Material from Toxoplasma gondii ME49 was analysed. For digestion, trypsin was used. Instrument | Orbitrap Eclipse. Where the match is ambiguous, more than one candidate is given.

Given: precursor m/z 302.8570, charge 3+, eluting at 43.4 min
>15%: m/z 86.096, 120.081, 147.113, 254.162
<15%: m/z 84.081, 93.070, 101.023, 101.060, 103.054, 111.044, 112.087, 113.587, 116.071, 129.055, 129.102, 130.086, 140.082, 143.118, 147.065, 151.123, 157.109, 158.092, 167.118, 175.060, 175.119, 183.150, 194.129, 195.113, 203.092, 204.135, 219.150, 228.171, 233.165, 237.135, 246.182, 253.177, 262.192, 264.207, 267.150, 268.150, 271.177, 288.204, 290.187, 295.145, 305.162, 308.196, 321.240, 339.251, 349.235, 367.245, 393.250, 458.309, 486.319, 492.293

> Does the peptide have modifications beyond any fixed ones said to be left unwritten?
No modification to report.

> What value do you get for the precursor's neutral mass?
A neutral mass of 905.549 Da follows from (m/z − 1.00728) × 3.

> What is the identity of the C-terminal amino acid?
Lysine, symbol K.

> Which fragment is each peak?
{"84.081": "immonium K-NH3", "86.096": "immonium L/I", "112.087": "immonium R-NH3", "120.081": "immonium F", "129.102": "y1-H2O", "130.086": "y1-NH3", "147.113": "y1", "175.119": "b3-H2O^2", "228.171": "y2-H2O", "237.135": "b2-NH3", "246.182": "y2", "254.162": "b2", "267.150": "internal FF-CO", "295.145": "internal FF", "339.251": "a3", "349.235": "b3-H2O", "367.245": "b3", "393.250": "y3"}

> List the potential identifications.
RPLFFVK (very high)